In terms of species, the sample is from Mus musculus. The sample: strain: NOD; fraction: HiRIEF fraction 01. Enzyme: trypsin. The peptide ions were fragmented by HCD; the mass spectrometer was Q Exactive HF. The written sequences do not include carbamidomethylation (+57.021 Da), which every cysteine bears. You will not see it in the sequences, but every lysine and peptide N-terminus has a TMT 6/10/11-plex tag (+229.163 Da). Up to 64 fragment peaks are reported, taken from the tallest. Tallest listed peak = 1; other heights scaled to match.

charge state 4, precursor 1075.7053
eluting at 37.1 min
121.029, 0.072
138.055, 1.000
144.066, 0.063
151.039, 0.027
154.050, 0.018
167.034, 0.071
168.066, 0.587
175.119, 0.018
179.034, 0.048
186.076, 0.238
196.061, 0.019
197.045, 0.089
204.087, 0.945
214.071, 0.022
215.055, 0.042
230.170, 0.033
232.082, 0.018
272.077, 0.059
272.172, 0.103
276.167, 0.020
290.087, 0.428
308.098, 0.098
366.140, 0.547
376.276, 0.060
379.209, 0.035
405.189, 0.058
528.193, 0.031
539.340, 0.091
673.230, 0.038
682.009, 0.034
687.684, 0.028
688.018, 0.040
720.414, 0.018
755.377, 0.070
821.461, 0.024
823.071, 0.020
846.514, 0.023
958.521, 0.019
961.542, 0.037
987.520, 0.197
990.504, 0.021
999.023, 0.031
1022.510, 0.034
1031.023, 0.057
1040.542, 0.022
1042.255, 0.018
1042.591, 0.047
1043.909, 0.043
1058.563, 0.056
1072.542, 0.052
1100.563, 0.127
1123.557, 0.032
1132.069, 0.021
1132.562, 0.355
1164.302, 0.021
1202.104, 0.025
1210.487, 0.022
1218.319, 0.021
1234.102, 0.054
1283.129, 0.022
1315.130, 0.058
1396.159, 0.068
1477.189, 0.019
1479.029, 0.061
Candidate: LTEFTHN(+2236.76)STM(+15.99)DYK with an M+2 precursor
Assignment confidence: high
PTMs: an N-glycan of composition HexNAc4Hex5NeuGc2 on N7 and oxidation on M10; Formula: C169[13C]8H279N25[15N]2O92S; Calculated monoisotopic mass: 4296.7913 Da; Matched intensity: 75%; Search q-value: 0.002; Source protein: Complement factor H (Cfh, P06909); Organism: Mus musculus
Assigned peaks:
ion	m/z
ox HexNAc fragment	138.06
ox HexNAc	204.09
ox HexNAc-2H2O	168.07
ox HexHexNAc	366.14
ox NeuGc-H2O	290.09
Y1 2+	1132.56
ox HexNAc-H2O	186.08
ox NeuGc	308.10
y2	539.34
Y1 3+	755.38
Y4 2+	1396.16
ox HexNAc fragment	144.07
y1	376.28
y11 4+	405.19
Y3 2+	1315.13
Y0 2+	1031.02
Y2 2+	1234.10
Y0 3+ 13C	688.02
intact tag	230.17
ox Hex2HexNAc	528.19
Y0 3+	687.68
b5	821.46
Y2 3+	823.07
Y5 2+	1477.19
b6	958.52
b4	720.41